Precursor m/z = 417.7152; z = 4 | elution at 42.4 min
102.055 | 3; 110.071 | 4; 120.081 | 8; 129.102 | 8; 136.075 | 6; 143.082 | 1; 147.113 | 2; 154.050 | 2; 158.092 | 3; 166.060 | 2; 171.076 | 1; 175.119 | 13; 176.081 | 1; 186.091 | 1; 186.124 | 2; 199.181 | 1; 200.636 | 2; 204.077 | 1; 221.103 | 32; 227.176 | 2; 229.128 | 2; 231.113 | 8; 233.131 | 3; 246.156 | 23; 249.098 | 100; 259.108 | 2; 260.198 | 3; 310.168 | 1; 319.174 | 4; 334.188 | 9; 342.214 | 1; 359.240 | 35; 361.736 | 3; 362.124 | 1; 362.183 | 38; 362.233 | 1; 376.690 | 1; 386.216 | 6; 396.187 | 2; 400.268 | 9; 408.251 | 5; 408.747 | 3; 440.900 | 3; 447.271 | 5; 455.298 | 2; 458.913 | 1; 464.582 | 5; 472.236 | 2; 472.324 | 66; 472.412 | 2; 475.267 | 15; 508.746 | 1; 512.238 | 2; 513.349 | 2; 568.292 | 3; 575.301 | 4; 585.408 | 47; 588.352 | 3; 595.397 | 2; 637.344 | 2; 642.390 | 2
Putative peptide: EFAGKYDNTEIPKR, 0.90
Modifications: none; Mass error: +0.1 ppm; Bonds covered: 7 of 13; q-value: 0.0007
Assigned peaks:
* 102.055 = a1
* 120.081 = imm F
* 136.075 = imm Y
* 158.092 = y1-NH3
* 175.119 = y1
* 200.636 = y3++
* 259.108 = b2-H2O
* 400.268 = y3
* 440.900 = y11+++
* 464.582 = y12+++
* 513.349 = y4
* 568.292 = y9++
* 642.390 = y5

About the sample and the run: Digest: trypsin. The measurements used Orbitrap Exploris 480 as the mass spectrometer and HCD for fragmentation.